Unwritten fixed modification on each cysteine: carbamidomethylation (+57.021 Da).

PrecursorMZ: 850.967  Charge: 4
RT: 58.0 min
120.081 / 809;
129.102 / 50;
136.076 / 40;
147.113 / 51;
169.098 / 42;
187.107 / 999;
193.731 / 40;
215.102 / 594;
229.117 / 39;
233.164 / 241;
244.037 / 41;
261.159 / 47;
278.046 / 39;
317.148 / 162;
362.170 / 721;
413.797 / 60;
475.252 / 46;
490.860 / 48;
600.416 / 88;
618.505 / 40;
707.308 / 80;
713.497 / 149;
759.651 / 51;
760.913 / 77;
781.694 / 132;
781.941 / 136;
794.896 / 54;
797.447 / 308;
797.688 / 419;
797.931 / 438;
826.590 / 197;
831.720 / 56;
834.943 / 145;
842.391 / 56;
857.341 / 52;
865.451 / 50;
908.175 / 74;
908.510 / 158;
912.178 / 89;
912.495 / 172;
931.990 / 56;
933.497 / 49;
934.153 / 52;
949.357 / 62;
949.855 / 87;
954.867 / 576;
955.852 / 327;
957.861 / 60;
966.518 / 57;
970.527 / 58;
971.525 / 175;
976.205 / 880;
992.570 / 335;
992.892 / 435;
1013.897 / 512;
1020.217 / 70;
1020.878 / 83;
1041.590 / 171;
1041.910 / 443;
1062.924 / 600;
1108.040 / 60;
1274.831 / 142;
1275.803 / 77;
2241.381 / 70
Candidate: DVFLGM[Oxidation]FLYEYARRHPDYSVVLLLRLAK
Est. probability: 90%
Not ruled out: none found
Mods: oxidation on M6; Elemental formula: C160H246N40O40S; Matched intensity: 52%; Bonds covered: 9 of 27; Precursor neutral mass: 3399.839 Da; Order not shown by the fragments: D1-V2, G5-M6, F7-D17, Y18-V21, L24-A27
Explained peaks:
120.081 / 809 (Imm-F);
129.102 / 50 (y1-H2O);
136.076 / 40 (Imm-Y);
147.113 / 51 (y1);
169.098 / 42 (none);
187.107 / 999 (a2);
193.731 / 40 (none);
215.102 / 594 (b2);
229.117 / 39 (none);
233.164 / 241 (int FL-CO);
244.037 / 41 (none);
261.159 / 47 (int FL);
278.046 / 39 (none);
317.148 / 162 (none);
362.170 / 721 (b3);
413.797 / 60 (y7^2+);
475.252 / 46 (b4);
490.860 / 48 (none);
600.416 / 88 (y5);
618.505 / 40 (none);
707.308 / 80 (none);
713.497 / 149 (y6);
759.651 / 51 (none);
760.913 / 77 (none);
781.694 / 132 (none);
781.941 / 136 (none);
794.896 / 54 (none);
797.447 / 308 (none);
797.688 / 419 (none);
797.931 / 438 (none);
826.590 / 197 (y7);
831.720 / 56 (none);
834.943 / 145 (none);
842.391 / 56 (none);
857.341 / 52 (none);
865.451 / 50 (none);
908.175 / 74 (y22^3+);
908.510 / 158 (y22^3+ 13C);
912.178 / 89 (none);
912.495 / 172 (none);
931.990 / 56 (none);
933.497 / 49 (none);
934.153 / 52 (none);
949.357 / 62 (none);
949.855 / 87 (none);
954.867 / 576 (none);
955.852 / 327 (none);
957.861 / 60 (none);
966.518 / 57 (none);
970.527 / 58 (none);
971.525 / 175 (none);
976.205 / 880 (y24^3+);
992.570 / 335 (none);
992.892 / 435 (none);
1013.897 / 512 (y25^3+);
1020.217 / 70 (none);
1020.878 / 83 (none);
1041.590 / 171 (none);
1041.910 / 443 (none);
1062.924 / 600 (y26^3+);
1108.040 / 60 (none);
1274.831 / 142 (y11);
1275.803 / 77 (none);
2241.381 / 70 (none)

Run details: Biological source: Homo sapiens. Protease for the digest: trypsin. The method of fragmentation was HCD.